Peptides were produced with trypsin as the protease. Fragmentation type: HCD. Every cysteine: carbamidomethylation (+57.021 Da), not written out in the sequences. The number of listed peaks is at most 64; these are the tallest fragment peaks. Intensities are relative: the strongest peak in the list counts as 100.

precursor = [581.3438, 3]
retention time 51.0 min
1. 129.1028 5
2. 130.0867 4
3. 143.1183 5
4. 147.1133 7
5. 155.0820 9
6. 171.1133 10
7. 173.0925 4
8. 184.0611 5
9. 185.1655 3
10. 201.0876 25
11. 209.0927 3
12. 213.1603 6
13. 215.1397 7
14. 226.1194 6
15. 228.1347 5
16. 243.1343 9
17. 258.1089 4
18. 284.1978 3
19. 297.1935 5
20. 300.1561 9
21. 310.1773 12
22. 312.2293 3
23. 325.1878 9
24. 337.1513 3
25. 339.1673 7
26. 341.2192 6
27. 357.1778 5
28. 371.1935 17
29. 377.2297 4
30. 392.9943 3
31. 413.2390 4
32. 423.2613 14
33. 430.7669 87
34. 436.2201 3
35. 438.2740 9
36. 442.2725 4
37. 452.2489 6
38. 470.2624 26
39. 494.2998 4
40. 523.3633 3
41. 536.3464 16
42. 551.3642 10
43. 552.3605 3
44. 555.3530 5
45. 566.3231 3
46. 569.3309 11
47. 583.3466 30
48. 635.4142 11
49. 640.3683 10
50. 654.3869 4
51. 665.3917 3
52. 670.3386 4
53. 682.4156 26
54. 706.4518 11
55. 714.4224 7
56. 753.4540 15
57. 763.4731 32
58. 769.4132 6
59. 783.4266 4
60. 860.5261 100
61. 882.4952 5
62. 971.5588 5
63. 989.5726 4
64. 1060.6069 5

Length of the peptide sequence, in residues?
Residue count: 16.

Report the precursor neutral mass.
1741.010 Da, obtained as 3 × (m/z − 1.00728).

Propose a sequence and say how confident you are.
{"IEQVIVAEPGAVLLYK": "secure, 99%"}

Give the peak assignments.
147.1133 = y1, 310.1773 = y2, 423.2613 = y3, 536.3464 = y4, 635.4142 = y5, 706.4518 = y6, 763.4731 = y7, 860.5261 = y8, 430.7669 = y8^2, 989.5726 = y9, 1060.6069 = y10, 243.1343 = b2, 371.1935 = b3, 470.2624 = b4, 583.3466 = b5, 682.4156 = b6, 753.4540 = b7, 882.4952 = b8, 129.1028 = y1-H2O, 130.0867 = y1-NH3, 971.5588 = y9-H2O, 452.2489 = b4-H2O, 566.3231 = b5-NH3, 665.3917 = b6-NH3, 215.1397 = a2, 555.3530 = a5, 143.1183 = int. VA-CO, 155.0820 = int. PG, 171.1133 = int. VA, 173.0925 = int. AE-CO, 185.1655 = int. VI-CO, 201.0876 = int. AE, 213.1603 = int. VI, 226.1194 = int. PGA, 228.1347 = int. QV, 258.1089 = int. EQ, 284.1978 = int. IVA, 300.1561 = int. VAE, 312.2293 = int. VIV, 325.1878 = int. PGAV, 339.1673 = int. EQV-H2O, 341.2192 = int. QVI, 357.1778 = int. EQV, 413.2390 = int. IVAE, 438.2740 = int. PGAVL

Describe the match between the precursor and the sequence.
The mass error is +4.0 ppm, as the calculated m/z is 581.3415.

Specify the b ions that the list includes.
b2, b3, b4, b5, b6, b7 and b8.

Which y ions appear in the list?
y1, y2, y3, y4, y5, y6, y7, y8, y9 and y10.

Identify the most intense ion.
m/z 860.5261 is labelled y8, which refers to the last 8 residues (PGAVLLYK), charge 1+.